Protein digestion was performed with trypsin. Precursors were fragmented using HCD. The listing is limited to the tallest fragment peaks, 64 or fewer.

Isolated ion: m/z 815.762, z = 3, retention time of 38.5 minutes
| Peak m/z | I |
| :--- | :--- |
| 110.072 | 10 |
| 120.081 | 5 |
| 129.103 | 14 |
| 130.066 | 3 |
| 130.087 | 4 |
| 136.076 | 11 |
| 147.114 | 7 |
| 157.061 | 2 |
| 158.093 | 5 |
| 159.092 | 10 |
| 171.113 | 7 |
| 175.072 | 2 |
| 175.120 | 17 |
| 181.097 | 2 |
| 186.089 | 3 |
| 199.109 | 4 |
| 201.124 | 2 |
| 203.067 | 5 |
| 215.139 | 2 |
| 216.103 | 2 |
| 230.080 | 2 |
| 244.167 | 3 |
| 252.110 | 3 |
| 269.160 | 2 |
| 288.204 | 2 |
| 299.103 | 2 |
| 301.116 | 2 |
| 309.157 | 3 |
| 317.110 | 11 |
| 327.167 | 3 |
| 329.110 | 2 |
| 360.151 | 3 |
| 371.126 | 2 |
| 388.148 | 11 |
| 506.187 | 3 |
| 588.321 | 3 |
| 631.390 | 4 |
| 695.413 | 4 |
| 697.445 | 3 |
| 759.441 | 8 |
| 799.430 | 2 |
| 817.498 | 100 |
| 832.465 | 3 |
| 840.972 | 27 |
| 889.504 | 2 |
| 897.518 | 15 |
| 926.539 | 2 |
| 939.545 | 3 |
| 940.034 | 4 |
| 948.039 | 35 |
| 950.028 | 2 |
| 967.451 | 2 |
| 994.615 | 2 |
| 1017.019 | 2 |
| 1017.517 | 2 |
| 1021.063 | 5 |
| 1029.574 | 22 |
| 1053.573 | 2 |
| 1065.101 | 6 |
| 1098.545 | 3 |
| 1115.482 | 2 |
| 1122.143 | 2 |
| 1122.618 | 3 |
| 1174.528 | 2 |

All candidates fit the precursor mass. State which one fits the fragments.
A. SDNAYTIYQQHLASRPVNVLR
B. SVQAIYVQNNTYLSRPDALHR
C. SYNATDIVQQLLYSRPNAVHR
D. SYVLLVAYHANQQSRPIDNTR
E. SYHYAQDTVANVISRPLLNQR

Answer: A
The b and y ion matches total 14 for A, 1 for B, 3 for C, 1 for D and 3 for E.

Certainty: 99%
Peaks accounted for:
- H immonium, 110.072
- Y immonium, 136.076
- y1-NH3, 158.093
- a2, 175.072
- y1, 175.120
- internal-NA, 186.089
- b2, 203.067
- internal-TI, 215.139
- internal-DN, 230.080
- y2, 288.204
- b3-H2O, 299.103
- internal-DNA, 301.116
- b3, 317.110
- a4, 360.151
- b4-NH3, 371.126
- b4, 388.148
- y11++, 631.390
- y12++, 695.413
- y6, 697.445
- y13++, 759.441
- y14-NH3++, 832.465
- y14++, 840.972
- y15++, 897.518
- y16++, 948.039
- y17-NH3++, 1021.063
- y17++, 1029.574
- y18++, 1065.101